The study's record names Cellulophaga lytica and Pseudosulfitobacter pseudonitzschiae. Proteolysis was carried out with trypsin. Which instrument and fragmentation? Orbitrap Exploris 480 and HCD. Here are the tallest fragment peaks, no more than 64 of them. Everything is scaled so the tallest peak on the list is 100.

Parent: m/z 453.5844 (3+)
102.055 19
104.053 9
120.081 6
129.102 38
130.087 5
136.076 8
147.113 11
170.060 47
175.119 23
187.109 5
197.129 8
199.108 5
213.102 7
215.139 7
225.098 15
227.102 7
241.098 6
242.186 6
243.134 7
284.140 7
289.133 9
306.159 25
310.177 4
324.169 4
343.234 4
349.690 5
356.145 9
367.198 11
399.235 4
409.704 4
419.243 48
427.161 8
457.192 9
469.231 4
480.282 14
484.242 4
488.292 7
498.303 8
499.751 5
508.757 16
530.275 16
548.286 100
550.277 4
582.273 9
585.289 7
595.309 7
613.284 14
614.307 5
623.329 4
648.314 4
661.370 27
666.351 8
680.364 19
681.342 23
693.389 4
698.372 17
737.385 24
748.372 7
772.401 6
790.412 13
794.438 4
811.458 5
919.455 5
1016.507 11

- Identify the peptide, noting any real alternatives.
  IKTPEEIEIMR
Assignment confidence: 0.99

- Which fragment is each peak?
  [(102.055, "imm(E)"), (104.053, "imm(M)"), (175.119, "y1+"), (199.108, "int TP"), (215.139, "int EI-CO"), (227.102, "int PE"), (242.186, "b2+"), (243.134, "int EI"), (289.133, "y2-NH3+"), (306.159, "y2+"), (343.234, "b3+"), (349.690, "b6++"), (356.145, "int PEE"), (419.243, "y3+"), (457.192, "int TPEE"), (469.231, "int PEEI"), (499.751, "y8-H2O++"), (508.757, "y8++"), (530.275, "y4-H2O+"), (548.286, "y4+"), (550.277, "y9-H2O++"), (623.329, "y10++"), (661.370, "y5+"), (680.364, "b6-H2O+"), (681.342, "b6-NH3+"), (698.372, "b6+"), (772.401, "y6-H2O+"), (790.412, "y6+"), (811.458, "b7+"), (919.455, "y7+"), (1016.507, "y8+")]